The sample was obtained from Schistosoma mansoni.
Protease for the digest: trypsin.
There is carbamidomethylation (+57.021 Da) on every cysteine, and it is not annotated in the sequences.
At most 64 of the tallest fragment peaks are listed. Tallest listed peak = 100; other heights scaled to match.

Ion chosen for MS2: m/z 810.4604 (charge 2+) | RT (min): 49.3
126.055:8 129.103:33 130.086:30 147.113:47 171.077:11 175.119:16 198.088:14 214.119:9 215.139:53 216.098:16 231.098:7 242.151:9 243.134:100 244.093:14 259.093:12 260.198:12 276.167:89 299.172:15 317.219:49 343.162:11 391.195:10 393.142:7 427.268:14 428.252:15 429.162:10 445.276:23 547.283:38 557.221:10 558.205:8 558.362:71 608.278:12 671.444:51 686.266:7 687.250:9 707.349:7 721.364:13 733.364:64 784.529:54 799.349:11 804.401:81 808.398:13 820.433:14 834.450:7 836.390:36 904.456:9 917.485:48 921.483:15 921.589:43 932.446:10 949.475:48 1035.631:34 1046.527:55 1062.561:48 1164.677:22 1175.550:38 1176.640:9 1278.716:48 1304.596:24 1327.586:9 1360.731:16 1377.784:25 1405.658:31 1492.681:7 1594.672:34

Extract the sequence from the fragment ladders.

With m/z 810.4604 and charge 2+, the precursor has a neutral mass of 1618.906 Da.

The y ions, taken from the C-terminus, build up from water plus a proton (19.018):
y1 147.113: +128.095 = K
y2 260.198: +113.085 = L/I
y3 317.219: +57.021 = G
y4 445.276: +128.057 = Q
y5 558.362: +113.086 = L/I
y6 671.444: +113.082 = L/I
y7 784.529: +113.085 = L/I
y8 921.589: +137.060 = H
y9 1035.631: +114.042 = N
y10 1164.677: +129.046 = E
y11 1278.716: +114.039 = N
y12 1377.784: +99.068 = V
From the last y ion to the intact peptide (MH+): 242.13 = a gap that could be E + L/I, or K + N

b-ion series, N-terminus onward, starting at 1.007 (a proton):
b2 243.134: +242.127 = a gap that could be E + L/I, or K + N
b ion 836.390: +593.256 = a gap (residues unknown)
b ion 949.475: +113.085 = L/I
b ion 1062.561: +113.086 = L/I
b ion 1360.731: +298.170 = a gap (residues unknown)
Step from the final b ion to the whole peptide (MH+ - H2O): 241.17 = a gap that could be K + L/I

Combined: {242.127}VNENHLLLQGLK. These steps give only the mass of each gap. Leu and Ile weigh the same, so both are written L.

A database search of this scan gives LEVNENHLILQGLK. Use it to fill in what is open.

LE accounts for the 242.127 gap (calc. 242.127).
Total: 1618.904 Da calculated, 1618.906 Da from the precursor.

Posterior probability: 99%
Ion assignments: y1 = 147.113, y2 = 260.198, y3 = 317.219, y4 = 445.276, y5 = 558.362, y6 = 671.444, y7 = 784.529, y8 = 921.589, y9 = 1035.631, y10 = 1164.677, y11 = 1278.716, y12 = 1377.784, b2 = 243.134, b7 = 836.390, b8 = 949.475, b9 = 1062.561, b12 = 1360.731, y1-H2O = 129.103, y1-NH3 = 130.086, y4-H2O = 427.268, y4-NH3 = 428.252, b8-NH3 = 932.446, a2 = 215.139, a7 = 808.398, a8 = 921.483, internal VN = 214.119, internal LQ = 242.151, internal NE = 244.093, internal LQG = 299.172, internal EVN = 343.162
Probable second peptide in the scan: QSTEEELAWGVDTR/2 at m/z 810.88, with y1 = 175.119, b2 = 216.098, y2 = 276.167, y3 = 391.195, y5 = 547.283, y6 = 733.364, y7 = 804.401, y8 = 917.485, y9 = 1046.527, y12 = 1405.658